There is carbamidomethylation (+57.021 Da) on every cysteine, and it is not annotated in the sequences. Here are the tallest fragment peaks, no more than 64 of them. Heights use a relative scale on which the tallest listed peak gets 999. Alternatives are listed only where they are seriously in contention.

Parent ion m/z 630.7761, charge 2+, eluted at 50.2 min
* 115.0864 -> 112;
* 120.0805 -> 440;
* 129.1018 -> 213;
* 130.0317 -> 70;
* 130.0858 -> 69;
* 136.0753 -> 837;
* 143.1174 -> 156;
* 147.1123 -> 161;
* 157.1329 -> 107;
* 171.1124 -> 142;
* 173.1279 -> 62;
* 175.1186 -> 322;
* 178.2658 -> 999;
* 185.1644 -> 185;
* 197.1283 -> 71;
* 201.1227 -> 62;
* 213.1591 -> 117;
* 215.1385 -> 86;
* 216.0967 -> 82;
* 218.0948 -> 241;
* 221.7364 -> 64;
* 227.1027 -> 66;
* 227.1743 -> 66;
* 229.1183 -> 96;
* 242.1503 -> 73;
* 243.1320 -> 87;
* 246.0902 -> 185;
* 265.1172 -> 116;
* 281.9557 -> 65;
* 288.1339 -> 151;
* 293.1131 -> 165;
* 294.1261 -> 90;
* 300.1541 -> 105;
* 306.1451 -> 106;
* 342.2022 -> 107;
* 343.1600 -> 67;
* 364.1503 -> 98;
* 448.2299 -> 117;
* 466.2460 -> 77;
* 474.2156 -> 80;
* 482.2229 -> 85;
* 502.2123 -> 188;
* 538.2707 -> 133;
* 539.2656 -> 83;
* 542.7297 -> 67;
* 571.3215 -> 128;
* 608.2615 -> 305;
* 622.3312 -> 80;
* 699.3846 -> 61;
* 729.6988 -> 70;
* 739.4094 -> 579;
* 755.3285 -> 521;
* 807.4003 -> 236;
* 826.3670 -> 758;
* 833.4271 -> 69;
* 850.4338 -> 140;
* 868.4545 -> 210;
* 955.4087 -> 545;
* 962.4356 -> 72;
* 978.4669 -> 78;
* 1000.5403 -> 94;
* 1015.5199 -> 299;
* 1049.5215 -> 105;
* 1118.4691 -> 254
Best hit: AAYEAFCSWR
Probability: 99%
Could also be: none in contention
Formula: C57H77N15O16S
Theoretical neutral mass: 1259.5393 Da
Error: -1.3 ppm
Bonds covered: 7 of 9
Neutral mass: 1259.538 Da
Annotation: a_2 = 115.0864 | imm F = 120.0805 | imm Y = 136.0753 | y_1 = 175.1186 | b_3-H2O = 288.1339 | b_3 = 306.1451 | int. AYE = 364.1503 | y_3 = 448.2299 | y_4 = 608.2615 | y_5 = 755.3285 | y_6 = 826.3670 | y_7 = 955.4087 | y_8 = 1118.4691

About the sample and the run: Conditions of this sample: organism: Papio (baboon). Cleavage enzyme: trypsin. Mass spectrometer: Orbitrap Fusion Lumos. Fragmentation method: HCD.